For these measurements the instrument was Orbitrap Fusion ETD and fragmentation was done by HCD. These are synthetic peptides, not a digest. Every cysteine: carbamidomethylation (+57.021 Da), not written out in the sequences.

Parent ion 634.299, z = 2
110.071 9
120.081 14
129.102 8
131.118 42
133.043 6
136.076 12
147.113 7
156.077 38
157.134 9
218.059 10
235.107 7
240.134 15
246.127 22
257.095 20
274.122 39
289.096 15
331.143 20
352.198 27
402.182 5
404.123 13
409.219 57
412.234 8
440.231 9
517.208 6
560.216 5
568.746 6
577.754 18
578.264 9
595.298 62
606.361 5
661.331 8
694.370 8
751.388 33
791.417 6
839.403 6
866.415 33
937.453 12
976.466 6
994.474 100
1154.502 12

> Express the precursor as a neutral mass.
That works out to 1266.583 Da: (m/z − 1.00728) × 2.

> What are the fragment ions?
y1 = 156.077, y3 = 352.198, y4 = 409.219, y5 = 595.298, y6 = 694.370, y7 = 751.388, y8 = 866.415, y9 = 937.453, y10 = 994.474, y11 = 1154.502, y11(2+) = 577.754, b2 = 274.122, b3 = 331.143, b4 = 402.182, b5 = 517.208, y10-H2O = 976.466, y11-H2O(2+) = 568.746, a2 = 246.127, internal-CG = 218.059, internal-CGA = 289.096, internal-CGAD = 404.123, internal-VWGP = 440.231, immonium H = 110.071, immonium C(cam) = 133.043, y11(2+) iso1 = 578.264

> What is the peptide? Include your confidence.
1. LCGADGVWGPVH	confident

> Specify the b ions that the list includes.
b2, b3, b4 and b5.